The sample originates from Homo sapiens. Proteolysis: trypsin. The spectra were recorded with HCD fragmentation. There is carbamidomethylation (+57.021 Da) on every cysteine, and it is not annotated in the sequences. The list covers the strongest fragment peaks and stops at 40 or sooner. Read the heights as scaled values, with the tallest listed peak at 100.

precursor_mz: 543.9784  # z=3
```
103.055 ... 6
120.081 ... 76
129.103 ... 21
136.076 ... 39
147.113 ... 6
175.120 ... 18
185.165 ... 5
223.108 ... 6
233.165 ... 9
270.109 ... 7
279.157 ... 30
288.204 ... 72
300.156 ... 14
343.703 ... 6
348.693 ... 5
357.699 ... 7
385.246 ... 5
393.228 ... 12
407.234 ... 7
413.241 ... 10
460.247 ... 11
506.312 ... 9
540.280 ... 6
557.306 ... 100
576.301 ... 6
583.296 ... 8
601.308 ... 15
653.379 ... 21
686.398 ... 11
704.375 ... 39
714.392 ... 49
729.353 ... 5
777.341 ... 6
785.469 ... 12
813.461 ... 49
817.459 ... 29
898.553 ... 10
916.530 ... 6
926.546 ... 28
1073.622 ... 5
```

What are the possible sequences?
QRQSTLVLFPGDLR [firm]

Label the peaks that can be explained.
120.081 = F immonium | 175.120 = y(1) | 270.109 = internal PGD | 279.157 = y(5)²⁺ | 288.204 = y(2) | 348.693 = b(6)-H2O²⁺ | 357.699 = b(6)²⁺ | 407.234 = b(7)²⁺ | 540.280 = y(5)-NH3 | 557.306 = y(5) | 583.296 = b(5)-H2O | 601.308 = b(5) | 686.398 = a(6) | 704.375 = y(6) | 714.392 = b(6) | 785.469 = a(7) | 813.461 = b(7) | 817.459 = y(7) | 898.553 = a(8) | 916.530 = y(8) | 926.546 = b(8) | 1073.622 = b(9)

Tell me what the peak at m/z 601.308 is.
m/z 601.308 is identified as b(5), representing the first 5 residues (QRQST), charge 1+.

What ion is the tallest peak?
The peak at m/z 557.306 belongs to y(5), i.e. the last 5 residues (PGDLR), charge 1+.

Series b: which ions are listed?
b5, b6, b7, b8 and b9.